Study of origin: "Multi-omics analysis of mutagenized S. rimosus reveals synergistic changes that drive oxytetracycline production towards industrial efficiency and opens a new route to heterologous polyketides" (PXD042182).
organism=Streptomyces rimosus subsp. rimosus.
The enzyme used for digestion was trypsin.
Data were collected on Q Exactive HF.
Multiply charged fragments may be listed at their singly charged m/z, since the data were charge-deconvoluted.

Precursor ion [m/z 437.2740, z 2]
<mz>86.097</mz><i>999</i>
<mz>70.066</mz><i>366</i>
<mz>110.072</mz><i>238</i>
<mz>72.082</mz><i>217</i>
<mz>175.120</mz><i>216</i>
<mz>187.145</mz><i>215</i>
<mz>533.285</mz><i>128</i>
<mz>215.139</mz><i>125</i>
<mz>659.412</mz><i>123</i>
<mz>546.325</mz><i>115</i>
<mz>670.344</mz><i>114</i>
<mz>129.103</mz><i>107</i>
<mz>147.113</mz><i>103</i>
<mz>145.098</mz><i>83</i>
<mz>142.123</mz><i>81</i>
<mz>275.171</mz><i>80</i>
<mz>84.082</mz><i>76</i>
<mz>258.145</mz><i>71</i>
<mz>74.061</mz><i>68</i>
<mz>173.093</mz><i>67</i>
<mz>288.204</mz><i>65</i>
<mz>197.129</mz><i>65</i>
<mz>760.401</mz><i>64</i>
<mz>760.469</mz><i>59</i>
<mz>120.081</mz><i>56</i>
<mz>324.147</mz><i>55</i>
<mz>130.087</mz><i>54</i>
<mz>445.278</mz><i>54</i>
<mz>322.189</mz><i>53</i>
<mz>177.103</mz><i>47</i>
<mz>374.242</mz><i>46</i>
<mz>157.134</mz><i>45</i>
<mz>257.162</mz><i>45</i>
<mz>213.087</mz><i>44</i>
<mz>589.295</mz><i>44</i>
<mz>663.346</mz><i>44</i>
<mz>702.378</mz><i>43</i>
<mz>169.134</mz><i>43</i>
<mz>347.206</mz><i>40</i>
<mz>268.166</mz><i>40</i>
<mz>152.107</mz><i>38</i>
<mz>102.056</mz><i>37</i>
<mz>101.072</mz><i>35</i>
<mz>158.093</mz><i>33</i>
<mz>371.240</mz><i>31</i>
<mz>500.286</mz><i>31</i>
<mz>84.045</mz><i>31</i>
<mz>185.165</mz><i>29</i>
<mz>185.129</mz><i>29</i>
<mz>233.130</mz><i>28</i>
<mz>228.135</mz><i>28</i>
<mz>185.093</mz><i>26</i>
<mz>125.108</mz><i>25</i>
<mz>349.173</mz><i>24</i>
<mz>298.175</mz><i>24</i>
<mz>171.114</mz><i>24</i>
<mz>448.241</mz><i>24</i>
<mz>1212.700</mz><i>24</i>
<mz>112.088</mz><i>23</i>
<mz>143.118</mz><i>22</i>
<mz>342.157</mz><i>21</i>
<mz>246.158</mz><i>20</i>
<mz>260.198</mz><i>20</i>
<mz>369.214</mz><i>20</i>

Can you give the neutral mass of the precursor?
Evaluating 2 × (m/z − 1.00728) gives 872.533 Da.

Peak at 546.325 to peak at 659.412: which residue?
Measured gap 113.087 versus residue mass 113.084: a match to leucine or isoleucine (L/I).

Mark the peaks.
{"147.113": "y1", "275.171": "y2", "374.242": "y3", "445.278": "y4", "546.325": "y5", "659.412": "y6", "760.469": "y7", "215.139": "b2", "129.103": "y1-H2O", "130.087": "y1-NH3", "257.162": "y2-H2O", "258.145": "y2-NH3", "197.129": "b2-H2O", "187.145": "a2", "143.118": "internal AV-CO", "145.098": "internal TA-CO", "171.114": "internal AV", "173.093": "internal TA", "228.135": "internal VQ", "72.082": "immonium V", "74.061": "immonium T", "84.045": "immonium Q-NH3", "84.082": "immonium K-NH3", "86.097": "immonium L/I", "101.072": "immonium Q"}

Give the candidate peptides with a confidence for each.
{"LTLTAVQK": "99%"}

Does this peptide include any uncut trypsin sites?
It has none.

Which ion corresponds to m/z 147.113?
The peak at m/z 147.113 is the ion y1, which here means the last residue (K), charge 1+.

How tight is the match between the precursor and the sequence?
Taking 437.2738 as the calculated m/z, the error equals +0.4 ppm.

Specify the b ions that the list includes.
b2.